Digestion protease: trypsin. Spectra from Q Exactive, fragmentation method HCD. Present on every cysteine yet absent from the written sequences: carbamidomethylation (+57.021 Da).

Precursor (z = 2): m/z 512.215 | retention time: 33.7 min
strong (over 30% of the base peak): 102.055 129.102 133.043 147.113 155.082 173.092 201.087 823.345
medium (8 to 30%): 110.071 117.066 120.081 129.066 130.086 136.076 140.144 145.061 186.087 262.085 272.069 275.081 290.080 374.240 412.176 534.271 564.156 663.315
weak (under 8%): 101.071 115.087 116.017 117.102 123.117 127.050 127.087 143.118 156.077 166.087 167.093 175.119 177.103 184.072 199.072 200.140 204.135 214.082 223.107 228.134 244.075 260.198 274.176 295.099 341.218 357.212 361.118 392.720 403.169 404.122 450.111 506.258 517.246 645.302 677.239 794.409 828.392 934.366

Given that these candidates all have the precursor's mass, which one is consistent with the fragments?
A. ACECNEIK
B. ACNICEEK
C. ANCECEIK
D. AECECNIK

D fits best.

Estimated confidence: 0.99
Annotation:
  102.06 immonium E
  129.10 y1-H2O
  130.09 y1-NH3
  133.04 immonium C(cam)
  147.11 y1
  173.09 a2
  200.14 int. NI-CO
  201.09 b2
  228.13 int. NI
  260.20 y2
  262.09 int. EC-CO
  272.07 int. EC-H2O
  275.08 int. CN
  290.08 int. EC
  357.21 y3-NH3
  361.12 b3
  374.24 y3
  403.17 y6-H2O^2
  404.12 int. ECN
  412.18 y6^2
  450.11 int. CEC
  517.25 y4-NH3
  534.27 y4
  564.16 int. CECN
  645.30 y5-H2O
  663.32 y5
  823.35 y6